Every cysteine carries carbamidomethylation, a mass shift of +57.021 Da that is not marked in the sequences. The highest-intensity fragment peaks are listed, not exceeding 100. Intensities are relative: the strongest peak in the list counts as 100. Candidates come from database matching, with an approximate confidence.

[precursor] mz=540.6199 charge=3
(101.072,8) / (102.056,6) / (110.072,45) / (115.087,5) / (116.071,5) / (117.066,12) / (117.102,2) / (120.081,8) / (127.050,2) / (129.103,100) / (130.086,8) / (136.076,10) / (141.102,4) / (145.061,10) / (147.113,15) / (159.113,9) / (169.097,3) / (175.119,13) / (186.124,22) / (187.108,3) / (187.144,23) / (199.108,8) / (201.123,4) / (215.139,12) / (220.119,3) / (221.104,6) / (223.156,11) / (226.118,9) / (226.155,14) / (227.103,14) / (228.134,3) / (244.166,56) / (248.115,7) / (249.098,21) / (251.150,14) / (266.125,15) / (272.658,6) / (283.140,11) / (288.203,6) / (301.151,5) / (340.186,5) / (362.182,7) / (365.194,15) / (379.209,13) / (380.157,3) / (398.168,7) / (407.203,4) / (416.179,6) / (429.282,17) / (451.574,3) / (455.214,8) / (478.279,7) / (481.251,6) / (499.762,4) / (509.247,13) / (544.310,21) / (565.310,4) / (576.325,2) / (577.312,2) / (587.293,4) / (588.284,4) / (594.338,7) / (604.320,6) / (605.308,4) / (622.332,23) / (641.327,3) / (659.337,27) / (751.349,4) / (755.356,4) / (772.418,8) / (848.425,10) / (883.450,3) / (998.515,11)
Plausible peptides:
- GSVQHLPELDDGKPK [0.99]
PTMs: none
Formula: C70H114N20O24
Explained intensity: 64%
Taxon: Equus caballus
Observed mass: 1618.838 Da
Order taken from the database: G1-S2, V3-H5, P7-E8, G12-K13
Peak annotations: imm Q at 101.072, imm E at 102.056, imm H at 110.072, a_2 at 117.066, b_2-H2O at 127.050, y_1-H2O at 129.103, y_1-NH3 at 130.086, b_2 at 145.061, y_1 at 147.113, b_3-H2O at 226.118, y_2-H2O at 226.155, y_2 at 244.166, y_5 2+ at 272.658, int DGK at 301.151, int LPE at 340.186, int VQH at 365.194, int QHL at 379.209, int DDGK at 416.179, y_4 at 429.282, int PELD at 455.214, int VQHL at 478.279, a_5 at 481.251, y_9 2+ at 499.762, b_5 at 509.247, y_5 at 544.310, a_6 at 594.338, b_6-H2O at 604.320, b_6-NH3 at 605.308, b_6 at 622.332, y_6-H2O at 641.327, y_6 at 659.337, y_7 at 772.418, b_8 at 848.425, y_8-H2O at 883.450, y_9 at 998.515

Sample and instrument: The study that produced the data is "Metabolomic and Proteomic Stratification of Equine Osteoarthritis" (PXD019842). Sample source (organism): Equus caballus. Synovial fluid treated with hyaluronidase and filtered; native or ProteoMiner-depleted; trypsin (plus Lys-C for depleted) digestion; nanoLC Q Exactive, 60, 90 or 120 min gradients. Experimental condition: material: synovial fluid; extract: native (no depletion). Digestion: trypsin. Instrument of acquisition: Q Exactive.